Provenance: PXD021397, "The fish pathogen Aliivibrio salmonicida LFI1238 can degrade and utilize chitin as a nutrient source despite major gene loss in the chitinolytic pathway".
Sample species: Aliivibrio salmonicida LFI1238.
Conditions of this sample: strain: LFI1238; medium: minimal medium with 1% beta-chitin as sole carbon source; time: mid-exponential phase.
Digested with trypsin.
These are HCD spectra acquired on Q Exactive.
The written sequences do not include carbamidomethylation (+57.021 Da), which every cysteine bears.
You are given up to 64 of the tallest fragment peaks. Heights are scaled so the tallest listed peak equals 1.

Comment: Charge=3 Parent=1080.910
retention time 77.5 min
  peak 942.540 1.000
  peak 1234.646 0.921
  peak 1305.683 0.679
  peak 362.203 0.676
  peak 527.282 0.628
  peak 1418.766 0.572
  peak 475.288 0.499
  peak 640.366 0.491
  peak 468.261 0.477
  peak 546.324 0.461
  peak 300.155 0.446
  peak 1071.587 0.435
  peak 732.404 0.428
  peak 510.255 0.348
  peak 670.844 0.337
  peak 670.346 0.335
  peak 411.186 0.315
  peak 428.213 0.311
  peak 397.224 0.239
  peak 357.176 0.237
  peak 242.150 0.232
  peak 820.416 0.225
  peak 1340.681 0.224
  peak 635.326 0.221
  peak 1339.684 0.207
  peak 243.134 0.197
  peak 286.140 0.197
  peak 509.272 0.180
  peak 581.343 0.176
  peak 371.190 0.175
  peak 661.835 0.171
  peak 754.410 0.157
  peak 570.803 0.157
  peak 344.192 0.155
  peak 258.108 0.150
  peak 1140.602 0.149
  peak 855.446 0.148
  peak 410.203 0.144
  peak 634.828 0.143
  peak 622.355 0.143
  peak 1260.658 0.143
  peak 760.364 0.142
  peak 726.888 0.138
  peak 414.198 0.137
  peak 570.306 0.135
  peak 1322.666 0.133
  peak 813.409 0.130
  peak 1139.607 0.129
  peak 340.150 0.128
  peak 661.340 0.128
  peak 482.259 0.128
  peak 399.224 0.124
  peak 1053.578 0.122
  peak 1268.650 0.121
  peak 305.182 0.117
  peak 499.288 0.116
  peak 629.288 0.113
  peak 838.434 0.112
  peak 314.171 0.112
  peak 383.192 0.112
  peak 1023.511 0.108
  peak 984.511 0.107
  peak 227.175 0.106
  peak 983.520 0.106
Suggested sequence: QLDAVINTQGVEALEGAIIAYEPIWAIGTGK
ID confidence: 99%
Runners-up: none close
Mods: none | Calculated mass: 3239.7078 Da | Cleavages seen: 20 of 30 | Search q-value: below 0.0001 | Source protein: Triosephosphate isomerase (tpiA, B6EPI8) | Neutral mass: 3239.708 Da | Order taken from the database: Q1-L2, T8-Q9, G10-V11, L14-I18, P23-I24, T29-K31
Ions assigned: 227.175 = internal II, 242.150 = b2, 243.134 = internal LE, 258.108 = internal EGA, 286.140 = internal DAV, 300.155 = internal LDA, 305.182 = y3, 314.171 = internal EAL, 340.150 = b3-NH3, 344.192 = y4-H2O, 357.176 = b3, 362.203 = y4, 371.190 = internal ALEG, 397.224 = internal PIW, 399.224 = internal LDAV, 410.203 = b4-H2O, 411.186 = b4-NH3, 414.198 = internal QGVE, 428.213 = b4, 468.261 = internal PIWA, 475.288 = y5, 499.288 = a5, 509.272 = b5-H2O, 510.255 = b5-NH3, 527.282 = b5, 546.324 = y6, 581.343 = internal PIWAI, 622.355 = b6-H2O, 640.366 = b6, 732.404 = y7, 754.410 = b7, 838.434 = b8-NH3, 942.540 = y9, 983.520 = b9, 1023.511 = b10-NH3, 1053.578 = y10-H2O, 1071.587 = y10, 1139.607 = b11, 1140.602 = b11 iso1, 1234.646 = y11, 1268.650 = b12, 1305.683 = y12, 1322.666 = b13-NH3, 1339.684 = b13, 1340.681 = b13 iso1, 1418.766 = y13